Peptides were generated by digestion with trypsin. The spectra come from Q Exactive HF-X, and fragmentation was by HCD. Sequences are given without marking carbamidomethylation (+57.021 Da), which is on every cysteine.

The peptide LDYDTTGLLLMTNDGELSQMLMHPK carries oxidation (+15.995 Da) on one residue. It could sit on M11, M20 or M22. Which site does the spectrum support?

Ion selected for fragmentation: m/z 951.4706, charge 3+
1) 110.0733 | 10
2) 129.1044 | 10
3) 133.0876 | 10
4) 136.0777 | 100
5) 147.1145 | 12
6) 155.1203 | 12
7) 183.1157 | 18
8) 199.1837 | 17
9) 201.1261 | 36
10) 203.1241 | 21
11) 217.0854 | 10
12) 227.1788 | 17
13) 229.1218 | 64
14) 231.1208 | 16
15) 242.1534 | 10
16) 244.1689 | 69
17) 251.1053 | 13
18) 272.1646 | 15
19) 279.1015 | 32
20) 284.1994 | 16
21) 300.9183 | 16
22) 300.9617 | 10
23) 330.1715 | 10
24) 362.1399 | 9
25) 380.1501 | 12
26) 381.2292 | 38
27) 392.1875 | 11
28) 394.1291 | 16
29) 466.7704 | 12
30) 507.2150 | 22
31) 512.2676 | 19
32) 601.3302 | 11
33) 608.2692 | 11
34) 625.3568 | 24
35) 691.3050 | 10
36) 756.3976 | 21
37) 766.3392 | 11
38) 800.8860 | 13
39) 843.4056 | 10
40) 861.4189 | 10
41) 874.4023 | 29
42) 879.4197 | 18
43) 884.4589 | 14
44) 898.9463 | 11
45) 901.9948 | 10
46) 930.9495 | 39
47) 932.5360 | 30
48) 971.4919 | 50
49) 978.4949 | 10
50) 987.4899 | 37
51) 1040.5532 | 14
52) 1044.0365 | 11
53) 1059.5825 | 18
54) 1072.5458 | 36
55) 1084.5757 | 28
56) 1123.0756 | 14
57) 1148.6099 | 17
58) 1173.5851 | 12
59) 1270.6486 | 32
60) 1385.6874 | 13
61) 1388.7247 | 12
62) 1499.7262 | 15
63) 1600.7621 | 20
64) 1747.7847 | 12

Placement on M11 fits y8 at 971.4919, y9 at 1084.5757 and y11 at 1270.6486; placement on M20 does not. Take y8 at 971.4919, y9 at 1084.5757 and y11 at 1270.6486: this evidence fits M11 and not M22. M11 is the modified position, so the peptide reads LDYDTTGLLLM(+15.99)TNDGELSQMLMHPK.

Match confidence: 99%
Marked peaks: 110.0733 imm H, 129.1044 y1-H2O, 136.0777 imm Y, 147.1145 y1, 199.1837 LL-CO internal, 201.1261 a2, 217.0854 DT internal, 227.1788 LL internal, 229.1218 b2, 244.1689 y2, 251.1053 DY-CO internal, 272.1646 TGL internal, 279.1015 DY internal, 284.1994 GLL internal, 330.1715 ELS internal, 362.1399 YDT-H2O internal, 380.1501 YDT internal, 381.2292 y3, 392.1875 b3, 394.1291 DYD internal, 507.2150 b4, 512.2676 y4, 608.2692 b5, 625.3568 y5, 691.3050 b6-H2O, 756.3976 y6, 766.3392 b7, 800.8860 y14²⁺, 861.4189 b8-H2O, 874.4023 y15²⁺, 879.4197 b8, 884.4589 y7, 898.9463 y16-CH4SO²⁺, 930.9495 y16²⁺, 971.4919 y8, 978.4949 y17-H2O²⁺, 987.4899 y17²⁺, 1044.0365 y18²⁺, 1072.5458 y19²⁺, 1084.5757 y9, 1123.0756 y20²⁺, 1173.5851 y21²⁺, 1270.6486 y11, 1385.6874 y12, 1499.7262 y13, 1600.7621 y14, 1747.7847 y15